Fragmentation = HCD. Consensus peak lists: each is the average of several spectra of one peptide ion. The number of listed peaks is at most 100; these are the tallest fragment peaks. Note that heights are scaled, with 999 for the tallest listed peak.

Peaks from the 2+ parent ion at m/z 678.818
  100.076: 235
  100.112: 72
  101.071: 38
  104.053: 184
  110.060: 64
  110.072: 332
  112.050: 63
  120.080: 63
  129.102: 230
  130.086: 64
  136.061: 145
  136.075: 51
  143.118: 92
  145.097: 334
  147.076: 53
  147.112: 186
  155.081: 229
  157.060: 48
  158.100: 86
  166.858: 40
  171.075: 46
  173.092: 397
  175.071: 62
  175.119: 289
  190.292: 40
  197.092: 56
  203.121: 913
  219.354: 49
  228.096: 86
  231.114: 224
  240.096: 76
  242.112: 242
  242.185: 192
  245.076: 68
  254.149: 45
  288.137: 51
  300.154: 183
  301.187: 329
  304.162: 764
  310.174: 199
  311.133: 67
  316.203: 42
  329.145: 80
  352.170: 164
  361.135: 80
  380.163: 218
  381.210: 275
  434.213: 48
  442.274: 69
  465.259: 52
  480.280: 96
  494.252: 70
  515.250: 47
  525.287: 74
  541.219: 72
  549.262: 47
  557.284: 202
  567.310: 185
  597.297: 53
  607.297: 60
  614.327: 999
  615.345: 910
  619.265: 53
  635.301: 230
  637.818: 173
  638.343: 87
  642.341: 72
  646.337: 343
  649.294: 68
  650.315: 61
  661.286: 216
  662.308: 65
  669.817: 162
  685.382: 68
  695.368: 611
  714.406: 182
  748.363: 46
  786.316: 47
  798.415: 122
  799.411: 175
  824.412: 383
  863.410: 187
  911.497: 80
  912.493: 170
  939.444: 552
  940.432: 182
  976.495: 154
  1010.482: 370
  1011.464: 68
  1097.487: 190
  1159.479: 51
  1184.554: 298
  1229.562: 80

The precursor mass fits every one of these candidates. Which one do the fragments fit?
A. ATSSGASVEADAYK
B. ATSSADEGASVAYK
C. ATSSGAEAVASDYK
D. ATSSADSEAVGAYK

Best fit: B

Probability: 99%
Ions assigned:
- y1-H2O, 129.102
- y1-NH3, 130.086
- imm Y, 136.075
- a2, 145.097
- y1, 147.112
- b2-H2O, 155.081
- b2, 173.092
- b3-H2O, 242.112
- y2, 310.174
- b4-H2O, 329.145
- internal SSAD, 361.135
- y3, 381.210
- y4, 480.280
- y11^2+, 549.262
- y5, 567.310
- y6, 638.343
- p-H2O^2+, 669.817
- y7, 695.368
- y8, 824.412
- y9, 939.444
- y9 13C, 940.432
- y10, 1010.482
- y11, 1097.487
- y12, 1184.554